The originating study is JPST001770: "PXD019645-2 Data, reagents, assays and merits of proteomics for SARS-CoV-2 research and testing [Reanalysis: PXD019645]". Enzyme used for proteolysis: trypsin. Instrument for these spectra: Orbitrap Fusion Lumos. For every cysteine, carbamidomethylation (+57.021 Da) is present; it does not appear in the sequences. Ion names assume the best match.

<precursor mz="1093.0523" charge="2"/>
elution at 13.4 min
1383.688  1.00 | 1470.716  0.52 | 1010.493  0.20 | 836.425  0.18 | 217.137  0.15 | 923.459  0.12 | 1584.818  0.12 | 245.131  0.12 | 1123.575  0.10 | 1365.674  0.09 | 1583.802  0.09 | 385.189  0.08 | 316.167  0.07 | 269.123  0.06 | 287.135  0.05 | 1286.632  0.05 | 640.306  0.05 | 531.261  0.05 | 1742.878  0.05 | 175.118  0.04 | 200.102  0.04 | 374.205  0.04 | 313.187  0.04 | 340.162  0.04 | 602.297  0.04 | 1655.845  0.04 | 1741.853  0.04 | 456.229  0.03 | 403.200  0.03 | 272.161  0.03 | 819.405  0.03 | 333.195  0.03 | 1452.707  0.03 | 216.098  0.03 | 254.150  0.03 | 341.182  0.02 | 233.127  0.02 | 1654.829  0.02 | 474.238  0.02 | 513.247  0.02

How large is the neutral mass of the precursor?
2184.090 Da, obtained as 2 × (m/z − 1.00728).

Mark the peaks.
175.118 = y1 +R | 640.306 = y5 | 836.425 = y7 +PV | 923.459 = y8 +S | 1010.493 = y9 +S | 1123.575 = y10 +L | 1286.632 = y11 +Y | 1383.688 = y12 +P | 1470.716 = y13 +S | 1583.802 = y14 +L | 1654.829 = y15 +A | 1741.853 = y16 +S | 245.131 = b2 +ML | 316.167 = b3 +A | 531.261 = b5 +QS | 602.297 = b6 +A | 819.405 = y7-NH3 | 1365.674 = y12-H2O | 1452.707 = y13-H2O | 513.247 = b5-H2O | 217.137 = a2 | 200.102 = int. AQ | 216.098 = int. QS | 254.150 = int. SAL-H2O | 269.123 = int. AQS-H2O | 272.161 = int. SAL | 287.135 = int. AQS | 313.187 = int. LAQ | 374.205 = int. PYL | 1584.818 = y14 13C | 1655.845 = y15 13C

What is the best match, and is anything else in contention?
MLAQSALSPYLSSPVSSYQR (0.99)

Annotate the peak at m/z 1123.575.
The m/z 1123.575 peak is y10, meaning the last 10 residues (LSSPVSSYQR), charge 1+.